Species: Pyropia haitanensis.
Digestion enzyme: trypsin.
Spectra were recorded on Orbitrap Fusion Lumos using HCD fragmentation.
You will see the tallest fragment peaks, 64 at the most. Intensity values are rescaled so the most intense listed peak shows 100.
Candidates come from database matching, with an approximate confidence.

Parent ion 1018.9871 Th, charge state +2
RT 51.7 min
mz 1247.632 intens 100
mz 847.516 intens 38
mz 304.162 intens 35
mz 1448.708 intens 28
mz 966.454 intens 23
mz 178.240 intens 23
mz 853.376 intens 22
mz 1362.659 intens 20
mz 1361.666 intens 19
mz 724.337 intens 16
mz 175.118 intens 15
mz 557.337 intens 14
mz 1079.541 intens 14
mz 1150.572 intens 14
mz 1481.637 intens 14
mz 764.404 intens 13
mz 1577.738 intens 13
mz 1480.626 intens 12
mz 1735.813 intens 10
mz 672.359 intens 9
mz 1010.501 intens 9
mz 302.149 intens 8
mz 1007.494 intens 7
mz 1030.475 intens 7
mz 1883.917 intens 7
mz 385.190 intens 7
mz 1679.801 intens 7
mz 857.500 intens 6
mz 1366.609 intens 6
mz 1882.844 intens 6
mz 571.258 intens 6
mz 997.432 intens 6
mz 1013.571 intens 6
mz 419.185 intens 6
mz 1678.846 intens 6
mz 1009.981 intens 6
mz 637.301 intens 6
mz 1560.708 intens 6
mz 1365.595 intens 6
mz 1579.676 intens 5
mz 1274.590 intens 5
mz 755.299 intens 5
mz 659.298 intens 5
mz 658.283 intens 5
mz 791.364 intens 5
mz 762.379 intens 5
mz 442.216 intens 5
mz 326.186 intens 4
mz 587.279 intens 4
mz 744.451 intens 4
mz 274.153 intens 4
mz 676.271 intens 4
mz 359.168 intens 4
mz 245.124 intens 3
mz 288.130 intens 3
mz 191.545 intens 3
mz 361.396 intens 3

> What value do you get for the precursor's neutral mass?
Evaluating 2 × (m/z − 1.00728) gives 2035.960 Da.

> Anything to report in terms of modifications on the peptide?
No, none.

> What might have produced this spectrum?
GPFGTESNPALIESAFDER
Probability correct: 99%
Other candidates: none in contention

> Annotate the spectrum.
1247.632 -> y(11), 304.162 -> y(2), 1448.708 -> y(13), 966.454 -> y(8), 853.376 -> y(7), 1362.659 -> y(12) isotope, 1361.666 -> y(12), 724.337 -> y(6), 175.118 -> y(1), 1079.541 -> y(9), 1150.572 -> y(10), 1577.738 -> y(14), 1735.813 -> y(16), 302.149 -> b(3), 571.258 -> b(6)-H2O, 419.185 -> y(3), 1009.981 -> precursor-H2O++, 637.301 -> y(5), 1560.708 -> y(14)-NH3, 658.283 -> b(7)-H2O, 442.216 -> b(5)-H2O, 274.153 -> a(3), 359.168 -> b(4)